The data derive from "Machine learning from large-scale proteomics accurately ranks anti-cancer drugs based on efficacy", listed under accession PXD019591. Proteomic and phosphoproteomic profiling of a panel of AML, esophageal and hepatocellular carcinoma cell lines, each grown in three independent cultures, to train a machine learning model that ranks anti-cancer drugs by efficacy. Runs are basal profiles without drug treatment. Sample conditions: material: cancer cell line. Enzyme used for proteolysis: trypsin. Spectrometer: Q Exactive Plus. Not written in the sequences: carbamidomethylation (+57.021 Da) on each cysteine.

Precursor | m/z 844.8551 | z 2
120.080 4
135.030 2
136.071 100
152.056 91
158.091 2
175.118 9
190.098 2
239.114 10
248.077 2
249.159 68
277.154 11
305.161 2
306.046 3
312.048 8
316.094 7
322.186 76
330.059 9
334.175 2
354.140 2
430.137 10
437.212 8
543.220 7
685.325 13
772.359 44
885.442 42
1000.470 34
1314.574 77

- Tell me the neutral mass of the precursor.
  The neutral mass is 1687.696 Da, from (m/z − 1.00728) × 2.

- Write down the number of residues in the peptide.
  14 residues.

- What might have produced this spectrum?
  - YLGGS[Phospho]MDLSTFDFR (0.99)

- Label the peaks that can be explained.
  immonium F 120.08 | y1-NH3 158.09 | y1 175.12 | a2 249.16 | b2 277.15 | y2-NH3 305.16 | y2 322.19 | b3 334.18 | y3 437.21 | y5 685.33 | y6 772.36 | y7 885.44 | y8 1000.47 | y12-H3PO4 1314.57

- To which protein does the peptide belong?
  Methyl-CpG-binding domain protein 3 (MBD3, O95983), residues 52 to 65.

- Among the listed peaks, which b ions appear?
  b2 and b3.

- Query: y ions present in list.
  y1, y2, y3, y5, y6, y7 and y8.

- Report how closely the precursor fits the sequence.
  The error is +0.2 ppm relative to the theoretical m/z of 844.8549.